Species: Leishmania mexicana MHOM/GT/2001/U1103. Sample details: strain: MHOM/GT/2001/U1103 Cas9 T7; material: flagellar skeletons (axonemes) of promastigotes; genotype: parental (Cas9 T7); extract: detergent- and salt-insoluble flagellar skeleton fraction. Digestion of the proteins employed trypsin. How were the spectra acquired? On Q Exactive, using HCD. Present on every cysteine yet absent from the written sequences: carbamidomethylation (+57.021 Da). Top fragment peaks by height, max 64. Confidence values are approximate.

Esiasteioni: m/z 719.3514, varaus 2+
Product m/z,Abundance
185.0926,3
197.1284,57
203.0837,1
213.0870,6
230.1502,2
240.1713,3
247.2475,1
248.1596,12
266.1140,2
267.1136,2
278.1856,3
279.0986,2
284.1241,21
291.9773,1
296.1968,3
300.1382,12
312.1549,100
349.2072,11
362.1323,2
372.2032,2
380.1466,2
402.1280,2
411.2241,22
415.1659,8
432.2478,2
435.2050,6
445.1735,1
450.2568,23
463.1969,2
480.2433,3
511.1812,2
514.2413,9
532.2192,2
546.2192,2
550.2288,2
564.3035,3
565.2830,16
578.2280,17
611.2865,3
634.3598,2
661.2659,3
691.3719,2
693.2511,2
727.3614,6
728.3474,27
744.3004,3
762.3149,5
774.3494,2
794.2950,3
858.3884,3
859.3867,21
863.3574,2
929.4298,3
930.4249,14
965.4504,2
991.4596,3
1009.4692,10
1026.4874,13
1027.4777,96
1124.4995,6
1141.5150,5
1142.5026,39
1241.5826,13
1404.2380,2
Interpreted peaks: 312.15 = PVD internal, 1027.48 = y9, 197.13 = b2, 1142.50 = y10, 728.35 = y6, 450.26 = y4, 411.22 = b4, 284.12 = DPA internal, 859.39 = y7, 578.23 = PAMYN(+0.98) internal, 565.28 = y5, 930.42 = y8, 1241.58 = y11, 248.16 = y2, 300.14 = PAM internal, 349.21 = y3, 1009.47 = y9-18, 514.24 = y9^2, 415.17 = DPAM internal, 1124.50 = y10-18, 213.09 = DP internal, 278.19 = b3-18, 185.09 = DP-28 internal, 611.29 = PVDPAM internal, 480.24 = PVDPA internal, 296.20 = b3, 432.25 = y4-18, 230.15 = y2-18, 362.13 = YN(+0.98)T-18 internal, 380.15 = YN(+0.98)T internal, 279.10 = YN(+0.98) internal, 203.08 = AM internal
Possible sequences:
1. VPVDPAMYN(+0.98)TTTK (prob. 99%)
Mods: deamidation on N9
Calculated mass: 1436.6857 Da
Intensity explained: 86%
Backbone bonds with an ion: 10 of 12
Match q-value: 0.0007
Taxon: Leishmania mexicana
Observed mass: 1436.688 Da